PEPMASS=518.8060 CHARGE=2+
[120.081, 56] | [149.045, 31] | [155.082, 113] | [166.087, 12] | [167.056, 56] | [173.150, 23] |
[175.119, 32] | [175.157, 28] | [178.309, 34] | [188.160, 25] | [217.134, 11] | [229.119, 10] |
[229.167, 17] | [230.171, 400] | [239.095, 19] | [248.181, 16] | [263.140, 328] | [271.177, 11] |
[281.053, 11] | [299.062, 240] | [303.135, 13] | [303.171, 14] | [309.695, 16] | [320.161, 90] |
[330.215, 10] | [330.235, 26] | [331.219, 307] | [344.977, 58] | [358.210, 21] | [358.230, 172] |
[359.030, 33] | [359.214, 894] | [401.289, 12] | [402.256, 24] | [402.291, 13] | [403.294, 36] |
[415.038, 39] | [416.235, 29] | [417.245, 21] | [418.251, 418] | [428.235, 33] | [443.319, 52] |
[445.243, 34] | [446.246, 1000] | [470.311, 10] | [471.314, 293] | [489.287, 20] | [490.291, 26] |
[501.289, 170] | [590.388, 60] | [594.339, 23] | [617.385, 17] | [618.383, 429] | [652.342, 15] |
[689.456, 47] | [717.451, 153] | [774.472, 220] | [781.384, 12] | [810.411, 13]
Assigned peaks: {"166.087": "y1+", "263.140": "y2+", "320.161": "y3+", "358.230": "b1+", "471.314": "b2+", "618.383": "b3+", "717.451": "b4+", "774.472": "b5+", "330.235": "a1+", "443.319": "a2+", "590.388": "a3+", "689.456": "a4+", "120.081": "F immonium", "230.171": "cleaved tag"}
Best hit: [TMT6plex]-QIFVGPF
How sure: 0.98
Modified residues: a TMT 6/10/11-plex tag on the N-terminus; Calculated mass: 1035.5956 Da; Explained intensity: 37%; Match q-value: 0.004; Neutral mass: 1035.597 Da; Peptide ends: one end was not made by the enzyme; Order not fixed by the main ion series: none

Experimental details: The material is from Arabidopsis thaliana. Sample conditions: strain: Col-4; material: seedlings; genotype: wild type; medium: half-strength Murashige and Skoog, 1% sucrose, agar; fraction: 5. Proteins were subjected to digestion with trypsin. The measurements used Orbitrap Fusion Lumos as the mass spectrometer and HCD for fragmentation.